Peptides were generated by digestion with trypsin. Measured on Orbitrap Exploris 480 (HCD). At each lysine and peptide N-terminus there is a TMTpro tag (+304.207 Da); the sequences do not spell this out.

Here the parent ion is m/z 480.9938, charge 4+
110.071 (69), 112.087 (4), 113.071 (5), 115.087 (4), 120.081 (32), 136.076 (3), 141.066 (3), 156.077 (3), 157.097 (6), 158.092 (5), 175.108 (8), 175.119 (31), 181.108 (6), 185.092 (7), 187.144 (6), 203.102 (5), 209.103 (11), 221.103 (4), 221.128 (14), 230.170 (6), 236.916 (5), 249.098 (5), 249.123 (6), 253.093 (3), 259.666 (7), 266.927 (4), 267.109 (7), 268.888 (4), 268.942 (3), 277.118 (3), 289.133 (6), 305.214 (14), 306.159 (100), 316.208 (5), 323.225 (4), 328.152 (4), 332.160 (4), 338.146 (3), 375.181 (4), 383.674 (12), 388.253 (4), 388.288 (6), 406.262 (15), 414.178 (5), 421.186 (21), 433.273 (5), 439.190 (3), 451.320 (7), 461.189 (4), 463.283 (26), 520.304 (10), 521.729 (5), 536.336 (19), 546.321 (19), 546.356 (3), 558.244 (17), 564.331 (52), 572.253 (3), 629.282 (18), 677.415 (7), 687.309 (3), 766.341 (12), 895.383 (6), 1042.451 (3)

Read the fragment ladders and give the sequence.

Precursor m/z 480.9938 at 4+ works out to 1919.946 Da neutral mass.

y ladder, starting at 19.018 for water plus a proton, read from the C-terminus:
y1 175.119: +156.101 = R
y2 306.159: +131.040 = M
y3 421.186: +115.027 = perhaps D
y4 558.244: +137.058 = H
y5 629.282: +71.038 = A
y6 766.341: +137.059 = H
y7 895.383: +129.042 = E
y8 1042.451: +147.068 = F
Gap between the last y ion and the whole peptide (MH+): 878.50 = residues left unassigned

b ions, from the N-terminus, starting at a proton (1.007):
b1 406.262: +405.255 = T with the terminal +304.21
b2 463.283: +57.021 = G
b3 564.331: +101.048 = T
b4 677.415: +113.084 = L/I

b 677.415 plus y 1042.451 differs from the neutral mass plus two protons by 202.09 = maybe A + M, or C + V, or T + T; order not shown

Together the steps give TGTL<202.09>FEHAH<115.027>MR, with each open stretch written as its mass. Any L could be I.

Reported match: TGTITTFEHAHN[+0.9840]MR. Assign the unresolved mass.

202.09: TT, 202.095 by calculation
115.027: N[+0.9840], 115.027 by calculation
Total: 1919.948 Da calculated, 1919.946 Da from the precursor.

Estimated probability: 99%
Fragment ions: 306.16 -> y2+, 110.07 -> imm. H, 564.33 -> b3+, 120.08 -> imm. F, 175.12 -> y1+, 463.28 -> b2+, 421.19 -> y3+, 536.34 -> a3+, 546.32 -> b3-H2O+, 629.28 -> y5+, 558.24 -> y4+, 406.26 -> b1+, 305.21 -> whole tag, 221.13 -> TF-CO internal, 383.67 -> y6++, 766.34 -> y6+, 209.10 -> HA internal, 175.11 -> TT-CO internal, 267.11 -> EH internal, 185.09 -> TT-H2O internal, 677.42 -> b4+, 249.12 -> TF internal, 289.13 -> y2-NH3+, 181.11 -> HA-CO internal, 895.38 -> y7+, 158.09 -> y1-NH3+, 521.73 -> y8++, 414.18 -> FEH internal, 203.10 -> TT internal, 249.10 -> EH-H2O internal, 461.19 -> HAHN[+0.9840] internal, 112.09 -> imm. R-NH3, 572.25 -> y9++, 338.15 -> EHA internal, 439.19 -> y7-H2O++, 277.12 -> FE internal, 253.09 -> HN[+0.9840] internal, 1042.45 -> y8+